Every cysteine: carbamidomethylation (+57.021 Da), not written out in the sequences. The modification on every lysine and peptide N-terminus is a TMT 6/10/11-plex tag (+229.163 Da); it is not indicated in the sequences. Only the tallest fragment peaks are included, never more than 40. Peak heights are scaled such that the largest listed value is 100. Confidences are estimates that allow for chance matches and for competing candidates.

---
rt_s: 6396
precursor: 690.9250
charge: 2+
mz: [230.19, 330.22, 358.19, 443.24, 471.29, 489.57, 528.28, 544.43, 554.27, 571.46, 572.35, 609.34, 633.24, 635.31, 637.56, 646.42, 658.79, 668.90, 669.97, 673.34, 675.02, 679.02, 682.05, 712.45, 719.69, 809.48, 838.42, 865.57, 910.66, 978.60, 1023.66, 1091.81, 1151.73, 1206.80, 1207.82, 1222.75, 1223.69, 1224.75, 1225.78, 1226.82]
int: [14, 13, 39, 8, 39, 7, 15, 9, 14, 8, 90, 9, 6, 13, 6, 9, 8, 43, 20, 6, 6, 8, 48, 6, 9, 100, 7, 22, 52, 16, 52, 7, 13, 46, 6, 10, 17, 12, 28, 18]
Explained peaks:
a1: 330.22
b1: 358.19
a2: 443.24
b2: 471.29
a3: 544.43
b3-H2O: 554.27
b3: 572.35
p-H2O^2+: 682.05
y6: 712.45
y7: 809.48
b6: 865.57
y8: 910.66
b7: 978.60
y9: 1023.66
b8: 1091.81
b9: 1206.80
b9 isotope: 1207.82
Best hit: QLTPPVLLDR
Estimated confidence: 99%
PTMs: only the fixed ones | Molecular formula: C60[13C]4H110N15[15N]O17 | Monoisotopic mass: 1379.8339 Da | Matched intensity: 66% | From protein: Vacuolar protein sorting-associated protein 16 (PAPYR_4379, A0ABQ8UMW3) | Residues: 439-448 | Residues whose order the peaks leave open: P5-V6

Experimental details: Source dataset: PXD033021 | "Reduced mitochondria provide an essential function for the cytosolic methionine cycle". The origin of the sample is Paratrimastix pyriformis. Conditions of this sample: material: cells; tmt channels: differential centrifugation subcellular fractions (LOPIT). Protease used: trypsin. Mass spectrometer: Orbitrap Fusion. Fragmentation method: CID. Expect fragment mass errors of up to 0.5 m/z.